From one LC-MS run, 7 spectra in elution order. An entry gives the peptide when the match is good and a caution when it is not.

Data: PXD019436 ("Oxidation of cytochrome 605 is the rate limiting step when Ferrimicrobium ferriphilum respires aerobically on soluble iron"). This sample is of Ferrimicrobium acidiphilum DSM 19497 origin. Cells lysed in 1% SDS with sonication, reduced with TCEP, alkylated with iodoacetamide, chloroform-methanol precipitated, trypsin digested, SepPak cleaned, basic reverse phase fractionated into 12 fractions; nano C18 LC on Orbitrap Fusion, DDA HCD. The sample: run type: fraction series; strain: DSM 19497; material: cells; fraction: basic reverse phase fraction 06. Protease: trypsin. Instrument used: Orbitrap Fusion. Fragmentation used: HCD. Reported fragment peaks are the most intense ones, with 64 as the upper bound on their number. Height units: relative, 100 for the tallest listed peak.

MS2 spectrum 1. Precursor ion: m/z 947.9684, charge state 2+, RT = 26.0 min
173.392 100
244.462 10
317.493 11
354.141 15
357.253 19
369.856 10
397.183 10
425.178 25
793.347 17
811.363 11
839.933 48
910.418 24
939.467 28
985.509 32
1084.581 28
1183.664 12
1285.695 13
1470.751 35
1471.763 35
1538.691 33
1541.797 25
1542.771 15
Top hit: SEHAGETVVGFTHADPIK
Conf.: 0.90
Explained peaks:
| m/z | ion |
|---|---|
| 839.93 | y16++ |
| 1471.76 | y14+ M+1 |
| 1470.75 | y14+ |
| 1538.69 | b15+ |
| 985.51 | y9+ |
| 1084.58 | y10+ |
| 939.47 | precursor-NH3++ |
| 425.18 | b4+ |
| 1541.80 | y15+ |
| 910.42 | b9+ |
| 357.25 | y3+ |
| 793.35 | b8-H2O+ |
| 354.14 | b3+ |
| 811.36 | b8+ |
| 397.18 | a4+ |

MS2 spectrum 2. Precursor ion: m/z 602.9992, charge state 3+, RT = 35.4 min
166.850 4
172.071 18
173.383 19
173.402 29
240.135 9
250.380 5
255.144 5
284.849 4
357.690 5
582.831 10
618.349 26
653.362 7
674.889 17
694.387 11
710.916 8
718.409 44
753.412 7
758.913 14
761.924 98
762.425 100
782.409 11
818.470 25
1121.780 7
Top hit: GNISSLALIGTTFSNRR
Conf.: 0.90
Explained peaks:
| m/z | ion |
|---|---|
| 762.43 | y14++ M+1 |
| 761.92 | y14++ |
| 718.41 | y13++ |
| 618.35 | y11++ |
| 818.47 | y15++ |
| 172.07 | b2+ |
| 674.89 | y12++ |
| 582.83 | y10++ |
| 753.41 | y14-NH3++ |

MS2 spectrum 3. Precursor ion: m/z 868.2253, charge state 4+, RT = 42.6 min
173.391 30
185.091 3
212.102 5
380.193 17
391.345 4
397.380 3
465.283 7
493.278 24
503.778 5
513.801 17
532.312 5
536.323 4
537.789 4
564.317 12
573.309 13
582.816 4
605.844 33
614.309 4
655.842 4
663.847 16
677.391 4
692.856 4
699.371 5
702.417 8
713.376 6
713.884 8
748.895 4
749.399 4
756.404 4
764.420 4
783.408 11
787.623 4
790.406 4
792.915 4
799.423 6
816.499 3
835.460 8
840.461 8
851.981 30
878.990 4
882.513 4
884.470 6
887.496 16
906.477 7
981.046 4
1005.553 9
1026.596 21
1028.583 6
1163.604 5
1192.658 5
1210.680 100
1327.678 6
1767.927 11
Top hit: LSHQQQLAVSAYVASLAPGGPAIPSPNLGLANLSK
Conf.: 0.90
Explained peaks:
| m/z | ion |
|---|---|
| 1210.68 | y12+ |
| 605.84 | y12++ |
| 851.98 | y18++ |
| 493.28 | internal PGGPAI |
| 1026.60 | y10+ |
| 380.19 | internal PGGPA |
| 513.80 | y10++ |
| 663.85 | b12++ |
| 887.50 | y19++ |
| 573.31 | b11-H2O++ |
| 1767.93 | b17+ |
| 783.41 | b15-H2O++ |
| 1005.55 | b9+ |
| 702.42 | y7+ |
| 465.28 | y9++ |
| 906.48 | b8+ |
| 713.38 | b13++ |
| 884.47 | b17++ |
| 212.10 | internal PN |
| 532.31 | y5+ |
| 1192.66 | y12-H2O+ |
| 1163.60 | b11+ |
| 537.79 | b10-H2O++ |
| 749.40 | b14++ M+1 |
| 748.90 | b14++ |
| 878.99 | y19-NH3++ |
| 185.09 | internal PS |

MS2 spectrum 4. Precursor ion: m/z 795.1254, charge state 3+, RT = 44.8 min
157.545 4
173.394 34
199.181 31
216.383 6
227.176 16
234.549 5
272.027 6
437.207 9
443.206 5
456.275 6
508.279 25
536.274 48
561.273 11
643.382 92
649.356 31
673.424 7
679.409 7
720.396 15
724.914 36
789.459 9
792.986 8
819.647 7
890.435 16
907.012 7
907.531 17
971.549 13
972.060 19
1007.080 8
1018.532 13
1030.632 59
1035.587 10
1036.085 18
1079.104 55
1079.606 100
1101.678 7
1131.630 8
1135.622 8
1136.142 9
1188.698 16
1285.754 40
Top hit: LLSGAETQLLLLIKPQFEVDR
Conf.: 0.90
Explained peaks:
| m/z | ion |
|---|---|
| 1079.61 | y19++ M+1 |
| 1079.10 | y19++ |
| 199.18 | a2+ |
| 1036.09 | y18++ M+1 |
| 890.44 | y7+ |
| 227.18 | b2+ |
| 1018.53 | y8+ |
| 971.55 | y16++ |
| 1035.59 | y18++ |
| 789.46 | precursor-NH3+++ |
| 437.21 | y7-NH3++ |
| 1007.08 | y17++ |
| 1131.63 | y9+ |
| 1135.62 | y20++ |

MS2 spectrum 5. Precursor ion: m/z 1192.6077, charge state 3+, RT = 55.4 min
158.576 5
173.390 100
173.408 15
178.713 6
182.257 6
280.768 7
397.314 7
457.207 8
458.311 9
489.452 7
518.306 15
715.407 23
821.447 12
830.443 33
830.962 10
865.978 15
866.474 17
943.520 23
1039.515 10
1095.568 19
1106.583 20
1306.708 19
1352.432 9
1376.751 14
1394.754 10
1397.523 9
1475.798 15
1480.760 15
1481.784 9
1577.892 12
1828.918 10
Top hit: HLPGIW(+15.99)FLDPALVTTAMSESSISYLDGEAGILR
Conf.: 0.65
Next best: HLPGIWFLDPALVTTAM(+15.99)SESSISYLDGEAGILR [0.10]; HLP(+15.99)GIWFLDPALVTTAMSESSISYLDGEAGILR [0.10]
Positional isomers that this scan does not fully resolve.
Explained peaks, taking the likeliest candidate:
| m/z | ion |
|---|---|
| 830.44 | y8+ |
| 715.41 | y7+ |
| 943.52 | y9+ |
| 1106.58 | y10+ |
| 1306.71 | y12+ |
| 1095.57 | b9+ |
| 866.47 | b16-H2O++ M+1 |
| 1475.80 | b13+ |
| 518.31 | b5+ |
| 1480.76 | y14+ |
| 865.98 | b16-H2O++ |
| 1376.75 | b12+ |
| 1039.52 | b19-H2O++ |
| 458.31 | y4+ |

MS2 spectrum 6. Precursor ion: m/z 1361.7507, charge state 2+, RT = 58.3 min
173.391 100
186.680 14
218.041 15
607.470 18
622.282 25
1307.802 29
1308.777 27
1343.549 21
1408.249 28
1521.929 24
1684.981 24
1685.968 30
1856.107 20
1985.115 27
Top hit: EPGQDLVEGIYTLPVILLLADPTAGK
Conf.: 0.60
Next best: anything else [0.40]
Explained peaks:
| m/z | ion |
|---|---|
| 1307.80 | y13+ |
| 622.28 | b6-H2O+ |
| 1684.98 | y16+ |
| 1521.93 | y15+ |

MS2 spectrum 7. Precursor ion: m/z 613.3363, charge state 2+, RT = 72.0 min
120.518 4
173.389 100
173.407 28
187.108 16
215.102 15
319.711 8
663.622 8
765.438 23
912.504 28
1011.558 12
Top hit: DVVFFMNLLK
Conf.: 0.90
Explained peaks:
| m/z | ion |
|---|---|
| 912.50 | y7+ |
| 765.44 | y6+ |
| 187.11 | a2+ |
| 215.10 | b2+ |
| 1011.56 | y8+ |